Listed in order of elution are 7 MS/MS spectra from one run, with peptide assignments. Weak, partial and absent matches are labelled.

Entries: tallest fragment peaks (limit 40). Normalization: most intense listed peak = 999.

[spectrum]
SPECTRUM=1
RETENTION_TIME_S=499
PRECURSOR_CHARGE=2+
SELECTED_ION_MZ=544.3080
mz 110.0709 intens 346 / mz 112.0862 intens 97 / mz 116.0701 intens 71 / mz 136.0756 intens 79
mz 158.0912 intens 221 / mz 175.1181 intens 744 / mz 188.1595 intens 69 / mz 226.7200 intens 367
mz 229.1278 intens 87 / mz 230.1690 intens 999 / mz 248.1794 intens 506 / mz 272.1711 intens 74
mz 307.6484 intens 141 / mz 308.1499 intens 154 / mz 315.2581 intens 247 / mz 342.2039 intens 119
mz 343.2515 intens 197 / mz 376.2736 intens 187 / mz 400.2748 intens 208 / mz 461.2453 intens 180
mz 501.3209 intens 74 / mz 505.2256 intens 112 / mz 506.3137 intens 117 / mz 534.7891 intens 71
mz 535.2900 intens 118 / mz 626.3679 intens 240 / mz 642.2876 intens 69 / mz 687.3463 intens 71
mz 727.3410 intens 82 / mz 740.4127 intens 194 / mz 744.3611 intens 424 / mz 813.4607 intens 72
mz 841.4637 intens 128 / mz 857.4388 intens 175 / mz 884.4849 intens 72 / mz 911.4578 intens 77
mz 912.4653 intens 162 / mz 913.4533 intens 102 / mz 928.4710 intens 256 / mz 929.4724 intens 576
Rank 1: no reliable match

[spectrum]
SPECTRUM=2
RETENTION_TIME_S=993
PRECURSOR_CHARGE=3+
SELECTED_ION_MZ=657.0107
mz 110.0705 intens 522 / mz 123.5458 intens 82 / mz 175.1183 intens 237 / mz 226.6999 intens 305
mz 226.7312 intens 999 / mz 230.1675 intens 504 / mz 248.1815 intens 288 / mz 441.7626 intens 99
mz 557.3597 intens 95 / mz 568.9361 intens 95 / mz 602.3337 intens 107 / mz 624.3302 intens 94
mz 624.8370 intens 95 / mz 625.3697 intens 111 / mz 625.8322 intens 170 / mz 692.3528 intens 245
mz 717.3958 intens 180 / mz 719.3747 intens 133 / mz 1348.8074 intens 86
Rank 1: unassigned

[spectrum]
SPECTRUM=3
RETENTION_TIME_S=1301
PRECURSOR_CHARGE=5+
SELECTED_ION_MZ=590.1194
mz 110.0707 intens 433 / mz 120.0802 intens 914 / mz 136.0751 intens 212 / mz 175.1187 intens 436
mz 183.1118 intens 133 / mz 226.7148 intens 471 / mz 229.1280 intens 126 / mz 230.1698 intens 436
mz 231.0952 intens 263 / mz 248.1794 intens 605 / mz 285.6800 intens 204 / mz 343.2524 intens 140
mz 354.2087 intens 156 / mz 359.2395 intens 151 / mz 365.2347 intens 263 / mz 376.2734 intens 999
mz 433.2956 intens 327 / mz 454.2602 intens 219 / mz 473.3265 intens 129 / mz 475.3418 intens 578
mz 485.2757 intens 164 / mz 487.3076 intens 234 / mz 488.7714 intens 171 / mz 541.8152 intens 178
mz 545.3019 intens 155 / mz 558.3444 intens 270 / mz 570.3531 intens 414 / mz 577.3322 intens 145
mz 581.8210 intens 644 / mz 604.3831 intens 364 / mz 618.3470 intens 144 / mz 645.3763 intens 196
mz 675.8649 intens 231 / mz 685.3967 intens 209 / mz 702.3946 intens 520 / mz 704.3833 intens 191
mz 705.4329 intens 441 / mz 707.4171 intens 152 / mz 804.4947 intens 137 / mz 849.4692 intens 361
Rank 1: none found

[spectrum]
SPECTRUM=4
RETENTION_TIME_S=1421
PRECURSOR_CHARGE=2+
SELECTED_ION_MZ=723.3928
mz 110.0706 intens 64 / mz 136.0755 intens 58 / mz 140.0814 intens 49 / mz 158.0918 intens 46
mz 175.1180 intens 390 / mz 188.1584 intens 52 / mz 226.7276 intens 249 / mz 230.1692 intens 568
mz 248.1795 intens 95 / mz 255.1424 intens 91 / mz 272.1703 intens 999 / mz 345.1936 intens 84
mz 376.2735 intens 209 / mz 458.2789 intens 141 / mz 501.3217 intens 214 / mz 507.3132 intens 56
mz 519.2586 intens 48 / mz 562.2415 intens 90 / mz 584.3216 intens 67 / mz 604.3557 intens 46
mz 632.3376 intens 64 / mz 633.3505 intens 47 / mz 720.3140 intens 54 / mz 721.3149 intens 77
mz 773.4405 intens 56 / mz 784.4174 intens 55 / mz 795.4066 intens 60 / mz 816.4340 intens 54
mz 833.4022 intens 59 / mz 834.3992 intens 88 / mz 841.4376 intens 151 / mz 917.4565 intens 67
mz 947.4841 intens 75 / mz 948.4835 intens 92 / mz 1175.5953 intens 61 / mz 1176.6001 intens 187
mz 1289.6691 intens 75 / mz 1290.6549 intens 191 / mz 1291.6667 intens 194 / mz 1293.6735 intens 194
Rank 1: no peptide assigned

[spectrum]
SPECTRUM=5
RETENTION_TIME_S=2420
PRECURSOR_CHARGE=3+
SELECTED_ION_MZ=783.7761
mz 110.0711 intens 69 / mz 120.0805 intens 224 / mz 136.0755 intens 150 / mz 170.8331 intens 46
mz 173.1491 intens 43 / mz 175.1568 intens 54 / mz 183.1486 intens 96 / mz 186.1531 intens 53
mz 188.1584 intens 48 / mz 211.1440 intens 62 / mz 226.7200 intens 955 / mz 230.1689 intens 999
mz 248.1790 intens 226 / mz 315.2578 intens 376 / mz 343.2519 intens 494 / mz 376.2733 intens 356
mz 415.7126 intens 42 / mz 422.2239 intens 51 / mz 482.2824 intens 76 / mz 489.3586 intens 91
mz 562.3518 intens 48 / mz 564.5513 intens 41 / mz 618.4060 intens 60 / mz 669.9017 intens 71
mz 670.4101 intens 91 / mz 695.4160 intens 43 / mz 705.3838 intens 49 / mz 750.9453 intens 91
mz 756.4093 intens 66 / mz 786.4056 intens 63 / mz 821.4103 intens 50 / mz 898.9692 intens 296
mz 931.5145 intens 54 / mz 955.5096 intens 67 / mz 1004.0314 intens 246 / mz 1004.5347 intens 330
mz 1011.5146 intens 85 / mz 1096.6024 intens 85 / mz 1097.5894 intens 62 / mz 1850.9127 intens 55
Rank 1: [TMT6plex]-IPLPSK[TMT6plex]EDMMMEIK[TMT6plex], 0.95
Mass error: -2.6 ppm
Backbone bonds with an ion: 7 of 13
Assignments:
376.2733	y(1)
489.3586	y(2)
618.4060	y(3)
1011.5146	y(6)
898.9692	y(11)^2
955.5096	y(12)^2
1004.0314	y(13)^2
343.2519	b(1)
669.9017	b(8)^2
315.2578	a(1)
786.4056	internal PSK[TMT6plex]ED
230.1689	tag ion
670.4101	b(8)^2 isotope
1004.5347	y(13)^2 isotope

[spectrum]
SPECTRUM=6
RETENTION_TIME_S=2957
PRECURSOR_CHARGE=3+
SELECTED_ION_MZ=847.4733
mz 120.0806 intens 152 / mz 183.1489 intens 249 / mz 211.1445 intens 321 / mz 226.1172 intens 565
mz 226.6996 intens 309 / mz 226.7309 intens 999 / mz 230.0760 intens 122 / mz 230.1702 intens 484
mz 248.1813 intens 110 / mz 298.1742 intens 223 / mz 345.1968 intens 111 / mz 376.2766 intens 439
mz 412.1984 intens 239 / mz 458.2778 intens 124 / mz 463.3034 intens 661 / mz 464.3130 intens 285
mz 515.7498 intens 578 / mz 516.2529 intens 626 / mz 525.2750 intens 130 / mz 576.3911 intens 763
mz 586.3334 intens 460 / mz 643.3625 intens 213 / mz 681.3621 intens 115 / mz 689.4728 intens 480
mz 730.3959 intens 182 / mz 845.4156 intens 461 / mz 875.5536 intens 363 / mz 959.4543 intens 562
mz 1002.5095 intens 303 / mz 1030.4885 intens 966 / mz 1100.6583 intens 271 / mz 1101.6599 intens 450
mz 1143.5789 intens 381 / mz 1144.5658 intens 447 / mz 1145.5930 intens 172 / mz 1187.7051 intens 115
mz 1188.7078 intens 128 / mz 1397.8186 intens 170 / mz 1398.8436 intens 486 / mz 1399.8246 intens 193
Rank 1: none found

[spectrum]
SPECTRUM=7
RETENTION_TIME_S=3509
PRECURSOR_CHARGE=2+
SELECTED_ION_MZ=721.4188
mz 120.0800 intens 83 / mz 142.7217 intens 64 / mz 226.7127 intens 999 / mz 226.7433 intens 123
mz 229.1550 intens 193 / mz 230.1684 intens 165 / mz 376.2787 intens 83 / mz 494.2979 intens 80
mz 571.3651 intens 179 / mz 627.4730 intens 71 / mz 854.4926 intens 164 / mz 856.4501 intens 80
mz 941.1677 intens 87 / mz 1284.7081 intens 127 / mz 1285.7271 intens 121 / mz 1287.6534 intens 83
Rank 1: none found

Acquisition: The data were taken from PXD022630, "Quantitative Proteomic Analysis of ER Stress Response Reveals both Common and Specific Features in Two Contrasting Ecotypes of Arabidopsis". Source species: Arabidopsis thaliana. Sample details: material: whole seedlings. Peptides were generated by digestion with trypsin. Instrument: Q Exactive; fragmentation: HCD.